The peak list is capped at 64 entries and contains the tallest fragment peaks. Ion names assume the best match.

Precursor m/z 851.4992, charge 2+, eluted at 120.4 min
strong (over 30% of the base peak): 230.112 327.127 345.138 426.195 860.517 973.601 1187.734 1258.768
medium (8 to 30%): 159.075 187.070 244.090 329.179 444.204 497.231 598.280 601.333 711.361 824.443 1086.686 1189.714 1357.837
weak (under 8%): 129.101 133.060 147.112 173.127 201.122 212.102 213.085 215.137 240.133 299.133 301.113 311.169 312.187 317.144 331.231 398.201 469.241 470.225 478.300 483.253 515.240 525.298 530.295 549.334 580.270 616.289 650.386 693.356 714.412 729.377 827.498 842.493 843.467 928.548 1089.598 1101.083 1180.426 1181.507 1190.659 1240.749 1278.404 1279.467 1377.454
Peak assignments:
mz,ion
147.11,y(1) +K
331.23,y(3) +AL
478.30,y(4) +F
549.33,y(5) +A
650.39,y(6) +T
860.52,y(8) +PL
973.60,y(9) +L
1086.69,y(10) +L
1187.73,y(11) +T
1258.77,y(12) +A
1357.84,y(13) +V
187.07,b(2) +DA
244.09,b(3) +G
345.14,b(4) +T
444.20,b(5) +V
515.24,b(6) +A
616.29,b(7) +T
729.38,b(8) +L
129.10,y(1)-18
1240.75,y(12)-18
327.13,b(4)-18
426.20,b(5)-18
497.23,b(6)-18
598.28,b(7)-18
711.36,b(8)-18
824.44,b(9)-18
159.08,a(2)
317.14,a(4)
173.13,internal TV-28
201.12,internal TV
212.10,internal AGT-18
215.14,internal TL
230.11,internal AGT
312.19,internal PLT
329.18,internal AGTV
530.30,internal PLTAF
601.33,internal PLTAFA
Hits:
#1 DAGTVATLLPLTAFALK (probable, 90%)
Modified residues: none
Elemental formula: C79H132N18O23
Calculated monoisotopic mass: 1700.9713 Da
Explained intensity: 84%
Backbone bonds with an ion: 13 of 16
Protein: Imidazolonepropionase (hutI, A0A6N2RDH4)
Protein positions: 289-305
Organism: Bacteroides intestinalis
Residues the ladder does not order: D1-A2, P10-L11, A15-L16

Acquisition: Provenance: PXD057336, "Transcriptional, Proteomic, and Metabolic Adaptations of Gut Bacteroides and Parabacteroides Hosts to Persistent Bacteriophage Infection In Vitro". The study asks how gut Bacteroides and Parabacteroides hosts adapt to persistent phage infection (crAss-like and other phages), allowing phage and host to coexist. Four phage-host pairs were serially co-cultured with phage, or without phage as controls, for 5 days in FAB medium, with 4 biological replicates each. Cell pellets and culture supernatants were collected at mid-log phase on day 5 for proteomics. The peptides come from proteins digested with trypsin. Instrument and fragmentation method: Orbitrap Exploris 480, HCD.